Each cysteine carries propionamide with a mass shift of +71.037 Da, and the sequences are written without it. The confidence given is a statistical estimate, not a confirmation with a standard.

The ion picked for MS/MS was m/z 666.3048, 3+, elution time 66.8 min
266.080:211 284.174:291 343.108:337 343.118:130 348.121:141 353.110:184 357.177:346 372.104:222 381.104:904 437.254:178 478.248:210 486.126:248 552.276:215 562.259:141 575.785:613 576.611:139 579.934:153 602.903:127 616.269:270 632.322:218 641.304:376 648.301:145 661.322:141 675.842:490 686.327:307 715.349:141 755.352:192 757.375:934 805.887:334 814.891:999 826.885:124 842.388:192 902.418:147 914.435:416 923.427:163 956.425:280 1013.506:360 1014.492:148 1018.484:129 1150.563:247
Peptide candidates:
1. DAGIYYCLASNNYGM(+15.99)VR (prob. 90%)
Formula: C86H129N23O28S2 | Monoisotopic mass: 1995.8819 Da | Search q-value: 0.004 | Precursor neutral mass: 1995.893 Da
Fragment assignments:
b4+: 357.177
y4+: 478.248
y10-NH3++: 562.259
y5+: 641.304
y6+: 755.352
y8+: 956.425

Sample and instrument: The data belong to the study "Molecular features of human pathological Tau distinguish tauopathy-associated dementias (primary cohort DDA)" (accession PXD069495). Organism: Homo sapiens. Experimental condition: material: cerebral cortex; clinical group: chronic traumatic encephalopathy; extract: sarkosyl-insoluble fraction. enzyme=trypsin. Instrument | timsTOF Pro.